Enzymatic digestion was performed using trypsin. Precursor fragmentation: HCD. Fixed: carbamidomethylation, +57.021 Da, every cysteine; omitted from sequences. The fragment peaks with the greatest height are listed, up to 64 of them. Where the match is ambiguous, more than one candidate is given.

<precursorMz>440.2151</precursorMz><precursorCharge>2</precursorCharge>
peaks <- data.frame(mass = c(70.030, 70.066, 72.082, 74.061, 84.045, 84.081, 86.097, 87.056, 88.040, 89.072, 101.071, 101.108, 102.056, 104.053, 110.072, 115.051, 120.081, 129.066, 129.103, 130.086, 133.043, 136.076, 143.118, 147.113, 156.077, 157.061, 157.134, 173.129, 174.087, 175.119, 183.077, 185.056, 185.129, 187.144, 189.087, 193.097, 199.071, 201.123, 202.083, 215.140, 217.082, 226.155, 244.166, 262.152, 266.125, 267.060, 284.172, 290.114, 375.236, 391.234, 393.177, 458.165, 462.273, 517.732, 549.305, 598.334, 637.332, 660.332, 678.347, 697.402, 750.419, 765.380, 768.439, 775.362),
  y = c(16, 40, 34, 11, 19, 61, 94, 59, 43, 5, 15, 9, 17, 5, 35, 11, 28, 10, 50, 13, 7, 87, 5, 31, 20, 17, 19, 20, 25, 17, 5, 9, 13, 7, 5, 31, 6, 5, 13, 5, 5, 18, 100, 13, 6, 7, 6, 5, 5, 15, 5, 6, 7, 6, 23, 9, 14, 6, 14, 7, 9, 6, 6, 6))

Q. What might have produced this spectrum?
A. NSESAFPK (99%)

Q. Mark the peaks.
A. {"70.066": "immonium P", "84.045": "immonium E-H2O", "84.081": "immonium K-NH3", "87.056": "a1", "101.108": "immonium K", "102.056": "immonium E", "120.081": "immonium F", "129.103": "y1-H2O", "130.086": "y1-NH3", "147.113": "y1", "174.087": "a2", "185.056": "b2-NH3", "202.083": "b2", "226.155": "y2-H2O", "244.166": "y2", "391.234": "y3", "462.273": "y4", "549.305": "y5", "660.332": "y6-H2O", "678.347": "y6", "765.380": "y7"}